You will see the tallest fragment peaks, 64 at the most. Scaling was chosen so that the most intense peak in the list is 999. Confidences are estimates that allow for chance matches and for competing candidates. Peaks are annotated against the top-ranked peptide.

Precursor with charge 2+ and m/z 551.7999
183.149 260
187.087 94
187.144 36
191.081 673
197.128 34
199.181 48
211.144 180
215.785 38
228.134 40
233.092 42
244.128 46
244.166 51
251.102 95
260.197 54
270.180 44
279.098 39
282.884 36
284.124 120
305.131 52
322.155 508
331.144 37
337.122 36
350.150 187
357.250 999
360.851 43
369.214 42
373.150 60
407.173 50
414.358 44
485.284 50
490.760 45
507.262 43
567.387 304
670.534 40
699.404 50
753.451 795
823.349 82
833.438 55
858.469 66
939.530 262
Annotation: 260.197 (y2+ +IK) | 357.250 (y3+ +P) | 567.387 (y5+ +PI) | 753.451 (y7+ +GE) | 939.530 (y8+ +W) | 350.150 (b2+ +YW) | 407.173 (b3+ +G) | 322.155 (a2+) | 183.149 (internal PI-CO) | 211.144 (internal PI) | 284.124 (internal GEP) | 373.150 (internal WGE)
Proposed peptide: YWGEPIPIK, 99%
Modifications: none
Chemical formula: C55H79N11O13
Theoretical neutral mass: 1101.5859 Da
Bond coverage: 6 of 8
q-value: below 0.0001
Protein match: Leucine--tRNA ligase (leuS, Q8KBY2)
Protein's organism: Chlorobaculum tepidum
Residues the ladder does not order: P5-I6, I8-K9

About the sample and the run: The material is from Chlorobaculum tepidum TLS. Conditions of this sample: material: whole cell lysate; time: 40 hours post incubation. Digested with trypsin. Fragmentation type: HCD.